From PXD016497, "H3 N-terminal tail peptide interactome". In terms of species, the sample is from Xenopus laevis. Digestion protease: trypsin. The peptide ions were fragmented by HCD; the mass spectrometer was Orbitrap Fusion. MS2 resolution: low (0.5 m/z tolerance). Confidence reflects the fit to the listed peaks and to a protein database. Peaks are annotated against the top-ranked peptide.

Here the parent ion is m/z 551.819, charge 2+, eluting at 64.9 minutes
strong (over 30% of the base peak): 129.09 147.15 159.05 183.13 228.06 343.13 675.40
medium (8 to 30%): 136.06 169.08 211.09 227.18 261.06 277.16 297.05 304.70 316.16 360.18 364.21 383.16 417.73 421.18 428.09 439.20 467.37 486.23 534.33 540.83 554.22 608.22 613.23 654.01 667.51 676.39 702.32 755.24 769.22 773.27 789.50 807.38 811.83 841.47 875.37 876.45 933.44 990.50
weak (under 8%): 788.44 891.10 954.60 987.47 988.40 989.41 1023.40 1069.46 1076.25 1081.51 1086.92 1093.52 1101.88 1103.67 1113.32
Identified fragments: 147.15 -> y1 +K; 261.06 -> y2 +N; 360.18 -> y3 +V; 675.40 -> y6 +MAL; 788.44 -> y7 +L; 875.37 -> y8 +S; 989.41 -> y9 +N; 228.06 -> b2 +LN; 428.09 -> b4 +SL; 129.09 -> y1-H2O; 343.13 -> y3-NH3; 211.09 -> b2-NH3; 297.05 -> b3-H2O; 613.23 -> b6-NH3; 676.39 -> y6 13C; 876.45 -> y8 13C
Candidates:
1. LNSLMALVNK (confidence 0.99)
Calculated monoisotopic mass: 1101.6216 Da
Share of listed intensity explained: 43%
Backbone bonds with an ion: 7 of 9
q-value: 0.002
Order taken from the database: M5-L7